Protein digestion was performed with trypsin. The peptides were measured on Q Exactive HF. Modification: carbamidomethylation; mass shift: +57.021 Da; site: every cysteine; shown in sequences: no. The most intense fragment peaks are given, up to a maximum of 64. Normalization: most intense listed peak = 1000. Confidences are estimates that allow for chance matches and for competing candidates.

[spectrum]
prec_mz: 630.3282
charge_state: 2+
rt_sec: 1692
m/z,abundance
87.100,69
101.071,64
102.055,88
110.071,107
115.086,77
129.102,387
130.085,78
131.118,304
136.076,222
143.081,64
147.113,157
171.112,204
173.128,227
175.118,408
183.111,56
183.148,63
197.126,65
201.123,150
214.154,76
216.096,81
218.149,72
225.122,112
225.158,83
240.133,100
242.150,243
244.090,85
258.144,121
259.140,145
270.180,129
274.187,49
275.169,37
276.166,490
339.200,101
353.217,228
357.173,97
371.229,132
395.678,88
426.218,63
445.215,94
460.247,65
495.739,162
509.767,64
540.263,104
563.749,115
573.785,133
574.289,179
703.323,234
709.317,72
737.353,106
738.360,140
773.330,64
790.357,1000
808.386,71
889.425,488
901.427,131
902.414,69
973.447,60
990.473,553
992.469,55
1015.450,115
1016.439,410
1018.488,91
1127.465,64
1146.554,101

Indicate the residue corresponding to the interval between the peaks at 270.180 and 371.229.
Spacing 101.049 -> threonine (T), residue mass 101.048.

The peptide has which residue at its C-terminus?
Arginine, written R.

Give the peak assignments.
175.118 y1 | 426.218 y3 | 540.263 y4 | 703.323 y5 | 790.357 y6 | 395.678 y6++ | 889.425 y7 | 445.215 y7++ | 990.473 y8 | 495.739 y8++ | 1146.554 y10 | 573.785 y10++ | 171.112 b2 | 270.180 b3 | 371.229 b4 | 773.330 y6-NH3 | 973.447 y8-NH3 | 353.217 b4-H2O | 173.128 internal-VT-CO | 183.111 internal-VT-H2O | 201.123 internal-VT | 240.133 internal-GVT-H2O | 258.144 internal-GVT | 110.071 immonium H | 136.076 immonium Y

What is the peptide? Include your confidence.
IGVTVSYNNHR
Confidence: 0.99
Likely also present: LQDYYNANGAK, charge 2, m/z 628.80; its peaks: 147.113 y1 | 218.149 y2 | 242.150 b2 | 275.169 y3 | 357.173 b3 | 460.247 y5 | 574.289 y6 | 737.353 y7 | 1015.450 y9